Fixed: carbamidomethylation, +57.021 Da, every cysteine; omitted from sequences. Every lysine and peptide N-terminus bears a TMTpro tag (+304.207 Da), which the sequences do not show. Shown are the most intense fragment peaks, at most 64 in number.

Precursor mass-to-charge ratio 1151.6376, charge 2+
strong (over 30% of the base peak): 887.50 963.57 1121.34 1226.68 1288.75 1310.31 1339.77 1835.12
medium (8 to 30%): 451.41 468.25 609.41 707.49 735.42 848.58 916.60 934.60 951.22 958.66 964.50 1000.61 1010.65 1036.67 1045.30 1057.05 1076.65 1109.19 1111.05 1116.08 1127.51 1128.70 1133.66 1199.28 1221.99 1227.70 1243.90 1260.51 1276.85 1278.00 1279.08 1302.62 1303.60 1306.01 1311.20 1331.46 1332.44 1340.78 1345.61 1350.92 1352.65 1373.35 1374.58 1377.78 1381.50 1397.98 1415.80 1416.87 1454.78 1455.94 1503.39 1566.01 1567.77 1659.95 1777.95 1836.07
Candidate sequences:
1) YGPLLDLPELPFPELER | 99%
Modifications: only the fixed ones
Elemental formula: C103[13C]7H169N21[15N]2O30
Error: +1.1 ppm
Backbone bonds with an ion: 9 of 16
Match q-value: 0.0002
Protein: Remodeling and spacing factor 1 (RSF1, Q96T23)
Order not shown by the fragments: P3-L4, P8-E9, P11-F12, P13-R17
Annotated peaks: 468.25 b1 | 707.49 a4 | 735.42 b4 | 848.58 b5 | 887.50 y7 | 963.57 b6 | 964.50 b6 iso1 | 1000.61 y8 | 1076.65 b7 | 1226.68 y10 | 1227.70 y10 iso1 | 1302.62 b9 | 1339.77 y11 | 1340.78 y11 iso1 | 1415.80 b10 | 1416.87 b10 iso1 | 1454.78 y12 | 1455.94 y12 iso1 | 1567.77 y13 | 1659.95 b12 | 1777.95 y15 | 1835.12 y16 | 1836.07 y16 iso1

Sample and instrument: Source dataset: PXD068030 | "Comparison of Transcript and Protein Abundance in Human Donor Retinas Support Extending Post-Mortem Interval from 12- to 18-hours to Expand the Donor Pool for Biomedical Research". Taxon: Homo sapiens. Experimental condition: material: retina (macular punch inferior to fovea); mixed in multiplex: post-mortem interval 12 h and 18 h, 7 donors; fraction: high pH fraction 29% acetonitrile. Digestion of the proteins employed trypsin. Fragmentation was carried out by CID, with Orbitrap Eclipse as the instrument. Fragments were measured at unit resolution, so match them within 0.5 m/z.